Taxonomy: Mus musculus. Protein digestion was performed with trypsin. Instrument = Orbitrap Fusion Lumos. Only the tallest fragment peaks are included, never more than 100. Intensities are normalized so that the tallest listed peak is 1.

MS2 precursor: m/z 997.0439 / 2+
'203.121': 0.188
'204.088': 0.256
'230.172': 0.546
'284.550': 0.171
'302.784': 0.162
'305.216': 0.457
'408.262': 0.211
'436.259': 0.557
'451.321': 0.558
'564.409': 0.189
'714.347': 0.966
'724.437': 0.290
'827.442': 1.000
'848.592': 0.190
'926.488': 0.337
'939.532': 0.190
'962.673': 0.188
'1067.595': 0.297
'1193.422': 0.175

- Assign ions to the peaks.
  451.321 y1 +K(+304.21); 564.409 y2 +L; 724.437 y3 +C(+57.02); 939.532 y5 +SQ; 1067.595 y7 +AG; 436.259 b1 +(+304.21)-M; 714.347 b3 +YD; 827.442 b4 +L; 926.488 b5 +V; 408.262 a1; 305.216 cleaved tag

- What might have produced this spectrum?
  (+304.21)-MYDLVAGSQC(+57.02)LK(+304.21)
Confidence: high, 99%
Next best: none in contention

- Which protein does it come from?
  Glycerol-3-phosphate dehydrogenase, mitochondrial (Gpd2, Q64521), residues 179 to 190.

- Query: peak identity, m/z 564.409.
  The ion observed at m/z 564.409 is y2. It represents the last 2 residues (LK), charge 1+.

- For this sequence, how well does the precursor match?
  The theoretical m/z is 997.0408, which gives an error of +3.2 ppm.

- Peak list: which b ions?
  b1, b3, b4 and b5.